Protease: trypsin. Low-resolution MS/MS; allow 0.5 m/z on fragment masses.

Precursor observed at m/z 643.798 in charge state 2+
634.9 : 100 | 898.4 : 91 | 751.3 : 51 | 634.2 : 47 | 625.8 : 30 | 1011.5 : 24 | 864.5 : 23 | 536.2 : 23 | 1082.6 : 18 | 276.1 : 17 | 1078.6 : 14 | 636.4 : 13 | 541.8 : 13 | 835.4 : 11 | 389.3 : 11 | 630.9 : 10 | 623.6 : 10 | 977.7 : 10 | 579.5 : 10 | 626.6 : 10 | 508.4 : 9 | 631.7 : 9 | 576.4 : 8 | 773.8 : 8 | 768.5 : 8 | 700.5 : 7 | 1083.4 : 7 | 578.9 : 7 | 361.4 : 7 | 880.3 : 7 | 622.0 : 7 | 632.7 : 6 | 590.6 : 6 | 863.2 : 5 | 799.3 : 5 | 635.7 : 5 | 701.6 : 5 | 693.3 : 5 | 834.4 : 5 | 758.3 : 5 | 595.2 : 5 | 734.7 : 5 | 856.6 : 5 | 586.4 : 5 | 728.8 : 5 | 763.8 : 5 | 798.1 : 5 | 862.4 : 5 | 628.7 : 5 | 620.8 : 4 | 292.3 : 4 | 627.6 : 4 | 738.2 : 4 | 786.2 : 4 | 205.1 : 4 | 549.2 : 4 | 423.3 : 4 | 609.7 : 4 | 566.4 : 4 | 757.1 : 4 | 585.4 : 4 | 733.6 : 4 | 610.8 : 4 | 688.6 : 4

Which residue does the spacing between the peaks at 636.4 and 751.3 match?
The interval measures 114.9 and matches aspartate (D), residue mass 115.0.

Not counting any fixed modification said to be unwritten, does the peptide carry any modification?
No.

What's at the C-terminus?
K, lysine.

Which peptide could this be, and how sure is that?
GFALFDSDTEGK
Probability: 99%
Next best: nothing close

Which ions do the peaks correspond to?
- p-H2O++, 634.9
- y8, 898.4
- y7, 751.3
- y9, 1011.5
- b5, 536.2
- y10, 1082.6
- b3, 276.1
- y6, 636.4
- y10++, 541.8
- b8-H2O, 835.4
- b4, 389.3
- a5, 508.4
- y8-H2O, 880.3
- b7, 738.2
- b2, 205.1
- y5, 549.2

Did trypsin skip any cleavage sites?
The peptide contains none.